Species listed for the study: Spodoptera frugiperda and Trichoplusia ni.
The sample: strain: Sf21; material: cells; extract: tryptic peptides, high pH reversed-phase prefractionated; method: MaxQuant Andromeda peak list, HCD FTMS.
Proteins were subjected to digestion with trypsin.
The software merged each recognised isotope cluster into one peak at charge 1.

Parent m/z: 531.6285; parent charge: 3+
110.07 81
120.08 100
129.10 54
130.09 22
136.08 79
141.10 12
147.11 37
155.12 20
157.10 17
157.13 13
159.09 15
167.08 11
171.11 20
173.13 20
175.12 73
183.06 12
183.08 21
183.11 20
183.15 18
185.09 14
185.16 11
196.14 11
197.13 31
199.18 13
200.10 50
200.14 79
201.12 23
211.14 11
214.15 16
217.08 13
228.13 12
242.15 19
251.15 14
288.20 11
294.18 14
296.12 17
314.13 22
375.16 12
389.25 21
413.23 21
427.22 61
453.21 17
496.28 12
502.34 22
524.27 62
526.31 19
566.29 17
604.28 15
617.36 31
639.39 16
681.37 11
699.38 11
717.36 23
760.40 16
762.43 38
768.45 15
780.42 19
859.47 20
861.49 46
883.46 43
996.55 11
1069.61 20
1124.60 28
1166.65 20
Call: NIQLGAIDELLTHR - good
PTMs: none; Chemical formula: C69H117N21O22; Theoretical neutral mass: 1591.8682 Da; Precursor error: -2.8 ppm; Matched intensity: 24%; Backbone bonds with an ion: 8 of 13; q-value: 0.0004; Precursor neutral mass: 1591.864 Da
Peak identities: 110.07: H immonium, 175.12: y1, 200.14: a2, 228.13: b2, 242.15: int LGA, 413.23: y3, 526.31: y4, 639.39: y5, 883.46: y7, 996.55: y8, 1124.60: y10
Probable second peptide in the scan: PSELPPLSDLHLFK, charge 3, m/z 531.63; its peaks: 147.11: y1, 185.09: b2, 294.18: y2, 314.13: b3, 427.22: b4, 524.27: b5, 859.47: y7, 1069.61: y9, 1166.65: y10